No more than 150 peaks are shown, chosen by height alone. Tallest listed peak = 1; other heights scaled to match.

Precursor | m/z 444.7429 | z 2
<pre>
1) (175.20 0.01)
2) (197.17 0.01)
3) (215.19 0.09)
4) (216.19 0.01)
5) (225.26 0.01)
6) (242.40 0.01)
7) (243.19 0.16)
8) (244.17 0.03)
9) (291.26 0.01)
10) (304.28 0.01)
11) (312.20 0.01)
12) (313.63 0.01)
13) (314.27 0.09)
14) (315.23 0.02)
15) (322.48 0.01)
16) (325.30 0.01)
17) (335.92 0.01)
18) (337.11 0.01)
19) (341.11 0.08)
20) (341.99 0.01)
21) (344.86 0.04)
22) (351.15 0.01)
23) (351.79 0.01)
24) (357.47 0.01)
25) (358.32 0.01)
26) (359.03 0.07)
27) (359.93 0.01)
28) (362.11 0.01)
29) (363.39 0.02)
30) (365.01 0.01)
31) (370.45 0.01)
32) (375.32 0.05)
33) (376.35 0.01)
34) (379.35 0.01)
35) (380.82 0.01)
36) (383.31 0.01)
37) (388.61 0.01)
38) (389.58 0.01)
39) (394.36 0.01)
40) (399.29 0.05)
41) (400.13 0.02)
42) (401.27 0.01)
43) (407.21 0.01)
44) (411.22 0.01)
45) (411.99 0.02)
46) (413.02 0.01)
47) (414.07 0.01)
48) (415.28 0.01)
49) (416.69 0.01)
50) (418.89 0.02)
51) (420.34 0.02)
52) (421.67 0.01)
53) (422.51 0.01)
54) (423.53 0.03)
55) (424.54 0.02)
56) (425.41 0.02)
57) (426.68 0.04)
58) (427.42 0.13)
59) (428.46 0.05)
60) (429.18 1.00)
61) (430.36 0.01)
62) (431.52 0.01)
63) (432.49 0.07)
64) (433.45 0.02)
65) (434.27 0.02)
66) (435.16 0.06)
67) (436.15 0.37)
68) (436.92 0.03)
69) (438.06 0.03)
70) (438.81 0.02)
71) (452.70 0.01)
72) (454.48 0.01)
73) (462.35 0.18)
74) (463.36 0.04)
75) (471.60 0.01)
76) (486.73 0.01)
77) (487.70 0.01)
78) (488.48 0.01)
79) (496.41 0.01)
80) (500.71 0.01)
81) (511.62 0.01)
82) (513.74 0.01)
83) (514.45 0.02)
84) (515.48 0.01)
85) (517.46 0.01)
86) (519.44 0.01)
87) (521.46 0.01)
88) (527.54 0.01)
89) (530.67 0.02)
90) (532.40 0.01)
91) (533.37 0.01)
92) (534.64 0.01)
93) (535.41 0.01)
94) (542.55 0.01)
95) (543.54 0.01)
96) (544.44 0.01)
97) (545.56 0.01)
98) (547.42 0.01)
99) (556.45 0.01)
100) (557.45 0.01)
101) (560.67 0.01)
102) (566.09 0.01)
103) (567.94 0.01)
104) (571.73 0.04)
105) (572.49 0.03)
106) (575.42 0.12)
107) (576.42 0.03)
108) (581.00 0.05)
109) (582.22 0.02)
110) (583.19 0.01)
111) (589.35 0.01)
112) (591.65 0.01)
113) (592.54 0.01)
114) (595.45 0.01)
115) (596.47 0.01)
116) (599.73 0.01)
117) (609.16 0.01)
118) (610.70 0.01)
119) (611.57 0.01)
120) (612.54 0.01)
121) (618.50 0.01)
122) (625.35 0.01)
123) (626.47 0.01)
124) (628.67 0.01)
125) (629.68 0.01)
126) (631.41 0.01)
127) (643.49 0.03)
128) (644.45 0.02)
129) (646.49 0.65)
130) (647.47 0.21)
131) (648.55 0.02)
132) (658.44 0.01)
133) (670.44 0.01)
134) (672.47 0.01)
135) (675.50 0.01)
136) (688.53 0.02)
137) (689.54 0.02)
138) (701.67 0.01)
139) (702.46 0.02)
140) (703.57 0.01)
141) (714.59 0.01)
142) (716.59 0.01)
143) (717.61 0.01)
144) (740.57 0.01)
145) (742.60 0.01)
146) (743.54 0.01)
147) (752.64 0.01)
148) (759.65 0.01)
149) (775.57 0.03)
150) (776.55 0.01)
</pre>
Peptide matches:
1. LEALSAER - 0.98
Formula: C37H65N11O14 | Share of listed intensity explained: 43% | Bond coverage: 5 of 7 | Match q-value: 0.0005
Labelled peaks: 215.19 a2, 243.19 b2, 314.27 b3, 375.32 y3, 376.35 y3 isotope, 427.42 b4, 436.15 precursor-H2O^2+, 462.35 y4, 463.36 y4 isotope, 514.45 b5, 515.48 b5 isotope, 575.42 y5, 576.42 y5 isotope, 646.49 y6, 647.47 y6 isotope, 775.57 y7, 776.55 y7 isotope

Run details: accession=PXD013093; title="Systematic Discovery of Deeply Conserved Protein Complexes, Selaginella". The sample is from Selaginella moellendorffii. Protein digestion was performed with trypsin. These spectra were measured on Orbitrap Fusion Lumos. Fragment m/z values are accurate only to about 0.5.